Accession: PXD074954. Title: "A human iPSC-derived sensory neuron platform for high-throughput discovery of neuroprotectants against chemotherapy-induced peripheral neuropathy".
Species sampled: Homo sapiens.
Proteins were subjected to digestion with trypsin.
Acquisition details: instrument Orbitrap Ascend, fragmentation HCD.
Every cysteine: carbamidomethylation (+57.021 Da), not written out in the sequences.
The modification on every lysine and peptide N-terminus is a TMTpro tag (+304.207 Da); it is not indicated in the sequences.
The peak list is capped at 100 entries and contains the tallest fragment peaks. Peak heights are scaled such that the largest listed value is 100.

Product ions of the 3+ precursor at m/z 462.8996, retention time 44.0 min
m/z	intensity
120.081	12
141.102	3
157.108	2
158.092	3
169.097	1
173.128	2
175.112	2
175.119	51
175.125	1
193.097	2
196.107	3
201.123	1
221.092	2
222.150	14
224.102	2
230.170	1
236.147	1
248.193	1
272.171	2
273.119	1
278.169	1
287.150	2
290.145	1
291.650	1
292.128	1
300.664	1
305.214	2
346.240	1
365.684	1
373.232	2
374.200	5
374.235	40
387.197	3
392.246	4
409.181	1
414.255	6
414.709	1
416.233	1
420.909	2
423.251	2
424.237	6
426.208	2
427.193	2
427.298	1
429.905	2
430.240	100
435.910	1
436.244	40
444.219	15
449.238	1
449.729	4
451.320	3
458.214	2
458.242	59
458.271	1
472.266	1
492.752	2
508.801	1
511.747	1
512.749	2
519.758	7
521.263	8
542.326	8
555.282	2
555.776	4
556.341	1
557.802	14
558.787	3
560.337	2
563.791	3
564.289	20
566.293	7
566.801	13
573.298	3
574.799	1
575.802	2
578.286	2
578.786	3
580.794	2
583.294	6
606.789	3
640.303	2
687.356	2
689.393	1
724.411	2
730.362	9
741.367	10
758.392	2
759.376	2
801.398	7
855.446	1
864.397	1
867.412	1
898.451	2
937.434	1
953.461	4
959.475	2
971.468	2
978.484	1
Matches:
* S(+79.97)PAFRGPDR	0.99
PTMs: phosphorylation on S1
Elemental formula: C51[13C]7H93N16[15N]2O19P
Monoisotopic mass: 1385.6778 Da
Precursor error: -0.6 ppm
Backbone bonds with an ion: 7 of 8
Source protein: Cdc42 effector protein 4 (CDC42EP4, Q9H3Q1)
Location: 322-330
Protein's organism: Homo sapiens
Measured neutral mass: 1385.677 Da
Order taken from the database: P2-A3
What each peak is:
ion	m/z
imm F	120.081
internal-PA-CO	141.102
y1-H2O	157.108
y1-NH3	158.092
internal-PA	169.097
y1	175.119
y2-NH3	273.119
y2	290.145
y5^2	300.664
cleaved tag	305.214
y6-NH3^2	365.684
y6^2	374.200
y3	387.197
b5-H3PO4^2	423.251
y4-H2O	426.208
y4-NH3	427.193
p-H3PO4^3	430.240
y4	444.219
y8-H2O^2	449.238
y8-NH3^2	449.729
y8^2	458.242
internal-PAFR	472.266
b3-H3PO4	542.326
b8-H3PO4^2	557.802
y5-NH3	583.294
b8^2	606.789
b3	640.303
b4-H3PO4	689.393
y6-NH3	730.362
y7-NH3	801.398
y8-NH3	898.451